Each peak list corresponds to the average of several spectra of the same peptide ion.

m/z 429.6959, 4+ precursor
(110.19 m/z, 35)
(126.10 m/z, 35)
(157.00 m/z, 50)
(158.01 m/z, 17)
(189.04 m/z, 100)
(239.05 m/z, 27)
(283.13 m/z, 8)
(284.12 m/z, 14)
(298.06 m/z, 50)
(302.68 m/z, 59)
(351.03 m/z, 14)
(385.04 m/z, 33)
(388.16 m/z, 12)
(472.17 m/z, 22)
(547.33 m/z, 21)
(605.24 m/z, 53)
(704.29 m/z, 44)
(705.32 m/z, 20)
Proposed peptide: DTVSPSEGTTHHEYR
Estimated confidence: 0.60
Could also be: other (0.40)
Peak identities:
H immonium	110.19
y1-H2O	157.00
a2	189.04
b3-H2O	298.06
y4 2+	302.68
y7 2+ or a5	472.17

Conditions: The sample material stems from Zea mays. Peptide fragmentation: HCD. Low-resolution MS/MS; allow 0.5 m/z on fragment masses.